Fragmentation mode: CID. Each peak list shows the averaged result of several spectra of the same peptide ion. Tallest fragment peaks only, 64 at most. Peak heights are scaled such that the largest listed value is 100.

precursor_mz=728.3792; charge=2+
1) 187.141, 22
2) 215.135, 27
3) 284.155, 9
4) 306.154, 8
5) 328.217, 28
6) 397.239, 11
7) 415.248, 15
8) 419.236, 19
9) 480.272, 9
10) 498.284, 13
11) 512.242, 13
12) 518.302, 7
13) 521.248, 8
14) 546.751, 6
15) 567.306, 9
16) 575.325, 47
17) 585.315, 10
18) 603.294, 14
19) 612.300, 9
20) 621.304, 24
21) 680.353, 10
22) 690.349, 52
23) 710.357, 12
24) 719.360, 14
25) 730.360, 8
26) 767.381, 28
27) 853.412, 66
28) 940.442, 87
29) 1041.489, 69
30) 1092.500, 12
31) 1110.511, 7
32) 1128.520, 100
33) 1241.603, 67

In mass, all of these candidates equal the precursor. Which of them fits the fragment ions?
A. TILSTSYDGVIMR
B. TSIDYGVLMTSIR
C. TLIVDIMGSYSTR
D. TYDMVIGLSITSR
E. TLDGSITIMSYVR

A (TILSTSYDGVIMR). b and y ions matched in the spectrum: 15 for A, 0 for B, 5 for C, 0 for D and 3 for E.

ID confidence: 99%
Explained peaks: y10 1128.520, y8 940.442, y9 1041.489, y11 1241.603, y7 853.412, y6 690.349, y5 575.325, b3 328.217, b2 215.135, y11++ 621.304, a2 187.141, y3 419.236, b4 415.248, precursor-H2O++ 719.360, y9-H2O++ 512.242, b5-H2O 498.284, b4-H2O 397.239, b6-H2O 585.315, y11-H2O++ 612.300, y9++ 521.248, y2 306.154, y10-H2O 1110.511, y4 518.302